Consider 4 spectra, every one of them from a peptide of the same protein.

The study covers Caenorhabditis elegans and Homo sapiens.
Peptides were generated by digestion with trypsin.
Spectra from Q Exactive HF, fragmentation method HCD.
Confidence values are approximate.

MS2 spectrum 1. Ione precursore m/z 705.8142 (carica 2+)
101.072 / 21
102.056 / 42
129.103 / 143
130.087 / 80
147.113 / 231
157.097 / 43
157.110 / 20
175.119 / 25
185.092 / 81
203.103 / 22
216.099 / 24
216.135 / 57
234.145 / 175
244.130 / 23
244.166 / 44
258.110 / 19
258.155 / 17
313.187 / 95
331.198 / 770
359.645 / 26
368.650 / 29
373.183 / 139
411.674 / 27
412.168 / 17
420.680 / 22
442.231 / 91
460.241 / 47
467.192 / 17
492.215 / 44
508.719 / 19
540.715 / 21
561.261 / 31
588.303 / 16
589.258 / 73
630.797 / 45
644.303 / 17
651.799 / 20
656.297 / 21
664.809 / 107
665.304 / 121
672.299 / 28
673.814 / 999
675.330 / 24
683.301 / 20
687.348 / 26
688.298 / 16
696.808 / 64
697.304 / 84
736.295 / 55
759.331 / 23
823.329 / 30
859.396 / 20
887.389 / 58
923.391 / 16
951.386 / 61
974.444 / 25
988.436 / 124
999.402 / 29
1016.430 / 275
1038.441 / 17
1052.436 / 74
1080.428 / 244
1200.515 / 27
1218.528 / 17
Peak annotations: 147.113 -> y(1); 234.145 -> y(2); 331.198 -> y(3); 460.241 -> y(4); 588.303 -> y(5); 675.330 -> y(6); 1038.441 -> y(9); 258.155 -> b(2); 373.183 -> b(3); 589.258 -> b(5); 736.295 -> b(6); 368.650 -> b(6)++; 823.329 -> b(7); 412.168 -> b(7)++; 951.386 -> b(8); 1080.428 -> b(9); 540.715 -> b(9)++; 129.103 -> y(1)-H2O; 130.087 -> y(1)-NH3; 216.135 -> y(2)-H2O; 313.187 -> y(3)-H2O; 442.231 -> y(4)-H2O; 974.444 -> y(9)-CH4SO; 672.299 -> b(6)-CH4SO; 359.645 -> b(6)-H2O++; 759.331 -> b(7)-CH4SO; 887.389 -> b(8)-CH4SO; 467.192 -> b(8)-H2O++; 1016.430 -> b(9)-CH4SO; 1200.515 -> b(11)-CH4SO; 561.261 -> a(5); 923.391 -> a(8); 1052.436 -> a(9); 673.814 -> prec-CH4SO++; 696.808 -> prec-H2O++; 697.304 -> prec-NH3++; 157.097 -> int. PS-CO; 185.092 -> int. PS; 216.099 -> int. SQ; 258.110 -> int. QE; 101.072 -> imm Q; 102.056 -> imm E
Peptide: RTDSEM[Oxidation]SQEPSK
Confidence: secure, 99%

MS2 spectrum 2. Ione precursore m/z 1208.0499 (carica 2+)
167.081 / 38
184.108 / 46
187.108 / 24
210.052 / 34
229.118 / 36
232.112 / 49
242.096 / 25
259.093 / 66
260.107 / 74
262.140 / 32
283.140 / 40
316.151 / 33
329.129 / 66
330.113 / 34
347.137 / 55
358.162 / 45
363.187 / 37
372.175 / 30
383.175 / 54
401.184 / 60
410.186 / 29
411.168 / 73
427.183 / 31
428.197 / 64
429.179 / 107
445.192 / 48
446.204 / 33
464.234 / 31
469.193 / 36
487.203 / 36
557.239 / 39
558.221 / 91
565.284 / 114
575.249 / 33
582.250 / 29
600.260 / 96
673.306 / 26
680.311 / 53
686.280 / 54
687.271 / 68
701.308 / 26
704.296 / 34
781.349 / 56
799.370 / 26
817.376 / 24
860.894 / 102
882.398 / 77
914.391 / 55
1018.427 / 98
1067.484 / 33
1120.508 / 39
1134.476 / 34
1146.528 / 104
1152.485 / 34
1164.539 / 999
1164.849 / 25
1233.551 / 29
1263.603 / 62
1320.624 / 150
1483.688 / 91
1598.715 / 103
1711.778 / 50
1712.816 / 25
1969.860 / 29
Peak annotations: 262.140 -> y(2); 363.187 -> y(3); 464.234 -> y(4); 565.284 -> y(5); 680.311 -> y(6); 781.349 -> y(7); 882.398 -> y(8); 1067.484 -> y(10); 1164.539 -> y(11); 1263.603 -> y(12); 1320.624 -> y(13); 1483.688 -> y(14); 1598.715 -> y(15); 1711.778 -> y(16); 1969.860 -> y(18); 260.107 -> b(2); 347.137 -> b(3); 446.204 -> b(4); 575.249 -> b(5); 704.296 -> b(6); 817.376 -> b(7); 1152.485 -> b(10); 1146.528 -> y(11)-H2O; 242.096 -> b(2)-H2O; 329.129 -> b(3)-H2O; 330.113 -> b(3)-NH3; 428.197 -> b(4)-H2O; 429.179 -> b(4)-NH3; 557.239 -> b(5)-H2O; 558.221 -> b(5)-NH3; 686.280 -> b(6)-H2O; 687.271 -> b(6)-NH3; 799.370 -> b(7)-H2O; 914.391 -> b(8)-H2O; 1134.476 -> b(10)-H2O; 1233.551 -> b(11)-H2O; 232.112 -> a(2); 187.108 -> int. SV; 229.118 -> int. VE; 259.093 -> int. EE; 283.140 -> int. PGQ; 316.151 -> int. SVE; 358.162 -> int. VEE; 372.175 -> int. EEL; 445.192 -> int. SVEE; 487.203 -> int. EELD; 600.260 -> int. PGQTTD
Peptide: QMSVEELDYGVPGQTTDTTTDK
Confidence: secure, 99%

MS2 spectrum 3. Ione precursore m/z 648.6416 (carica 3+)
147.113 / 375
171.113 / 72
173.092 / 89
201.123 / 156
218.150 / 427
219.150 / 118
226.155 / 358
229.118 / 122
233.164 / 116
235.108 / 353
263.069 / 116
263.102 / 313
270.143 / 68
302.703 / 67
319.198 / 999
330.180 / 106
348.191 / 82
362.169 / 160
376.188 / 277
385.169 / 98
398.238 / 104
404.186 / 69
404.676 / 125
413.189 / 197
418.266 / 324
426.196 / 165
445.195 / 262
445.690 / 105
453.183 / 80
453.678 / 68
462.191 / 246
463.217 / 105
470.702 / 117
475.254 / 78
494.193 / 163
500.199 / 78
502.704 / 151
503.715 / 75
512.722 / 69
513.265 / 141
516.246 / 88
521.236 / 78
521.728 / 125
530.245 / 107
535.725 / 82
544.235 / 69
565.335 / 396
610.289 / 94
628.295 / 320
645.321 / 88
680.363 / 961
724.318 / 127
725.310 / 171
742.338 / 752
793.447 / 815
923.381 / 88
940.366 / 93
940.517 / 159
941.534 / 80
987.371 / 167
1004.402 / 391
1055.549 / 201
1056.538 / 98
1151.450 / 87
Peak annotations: 147.113 -> y(1); 218.150 -> y(2); 319.198 -> y(3); 418.266 -> y(4); 565.335 -> y(5); 680.363 -> y(6); 793.447 -> y(7); 940.517 -> y(8); 1055.549 -> y(9); 226.155 -> b(2); 398.238 -> b(4); 513.265 -> b(5); 628.295 -> b(6); 742.338 -> b(7); 445.195 -> b(8)++; 1004.402 -> b(9); 502.704 -> b(9)++; 201.123 -> y(2)-NH3; 610.289 -> b(6)-H2O; 725.310 -> b(7)-NH3; 987.371 -> b(9)-NH3; 494.193 -> b(9)-NH3++; 173.092 -> int. TA; 229.118 -> int. LD; 235.108 -> int. DF-CO; 263.069 -> int. M[Oxidation]D; 263.102 -> int. DF; 270.143 -> int. PTA; 330.180 -> int. FVT-H2O; 348.191 -> int. FVT; 362.169 -> int. DFV; 376.188 -> int. DFL; 385.169 -> int. PTAD; 463.217 -> int. DFVT; 475.254 -> int. LDFV; 500.199 -> int. PTADD
Peptide: KPTADDNM[Oxidation]DFLDFVTAK
Confidence: secure, 99%

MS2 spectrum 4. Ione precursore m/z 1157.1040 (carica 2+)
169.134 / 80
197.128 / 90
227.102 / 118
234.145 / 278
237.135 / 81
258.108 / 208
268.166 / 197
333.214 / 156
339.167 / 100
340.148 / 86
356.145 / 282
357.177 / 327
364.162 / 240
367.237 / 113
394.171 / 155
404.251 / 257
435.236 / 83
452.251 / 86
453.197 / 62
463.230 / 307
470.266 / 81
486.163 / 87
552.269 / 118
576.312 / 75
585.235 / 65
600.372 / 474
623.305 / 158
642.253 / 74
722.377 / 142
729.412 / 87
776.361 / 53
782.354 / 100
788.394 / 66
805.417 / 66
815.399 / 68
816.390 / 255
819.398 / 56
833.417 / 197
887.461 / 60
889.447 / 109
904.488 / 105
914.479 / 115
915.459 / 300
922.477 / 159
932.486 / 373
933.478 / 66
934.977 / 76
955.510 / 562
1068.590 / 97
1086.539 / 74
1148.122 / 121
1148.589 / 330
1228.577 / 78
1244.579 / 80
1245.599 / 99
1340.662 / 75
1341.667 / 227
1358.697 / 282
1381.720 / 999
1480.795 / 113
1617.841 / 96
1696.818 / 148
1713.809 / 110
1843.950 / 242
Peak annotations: 234.145 -> y(2); 333.214 -> y(3); 404.251 -> y(4); 600.372 -> y(6); 729.412 -> y(7); 955.510 -> y(9); 1068.590 -> y(10); 1381.720 -> y(13); 1480.795 -> y(14); 1617.841 -> y(15); 1843.950 -> y(17); 922.477 -> y(17)++; 258.108 -> b(2); 357.177 -> b(3); 470.266 -> b(4); 833.417 -> b(7); 932.486 -> b(8); 1245.599 -> b(11); 623.305 -> b(11)++; 1358.697 -> b(12); 339.167 -> b(3)-H2O; 340.148 -> b(3)-NH3; 452.251 -> b(4)-H2O; 815.399 -> b(7)-H2O; 816.390 -> b(7)-NH3; 914.479 -> b(8)-H2O; 915.459 -> b(8)-NH3; 1228.577 -> b(11)-NH3; 1341.667 -> b(12)-NH3; 1696.818 -> b(15)-NH3; 805.417 -> a(7); 904.488 -> a(8); 1148.589 -> prec-NH3++; 169.134 -> int. VP-CO; 197.128 -> int. VP; 227.102 -> int. PE; 237.135 -> int. HV; 268.166 -> int. PVA; 356.145 -> int. PEE; 364.162 -> int. PEH; 367.237 -> int. PVAV; 453.197 -> int. PEEP; 463.230 -> int. PEHV; 552.269 -> int. PEEPV
Peptide: QEVLPEHVPSEIPEEPVAVSK
Confidence: secure, 99%

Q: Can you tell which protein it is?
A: Nucleolar protein 16 (CELE_F49E2.5, A0A4V0IKJ7, Caenorhabditis elegans).

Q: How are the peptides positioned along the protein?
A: KPTADDNMDFLDFVTAK (322-338), QEVLPEHVPSEIPEEPVAVSK (671-691), RTDSEMSQEPSK (782-793), QMSVEELDYGVPGQTTDTTTDK (1060-1081).

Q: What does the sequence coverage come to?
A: 5% (72 of 1316 residues).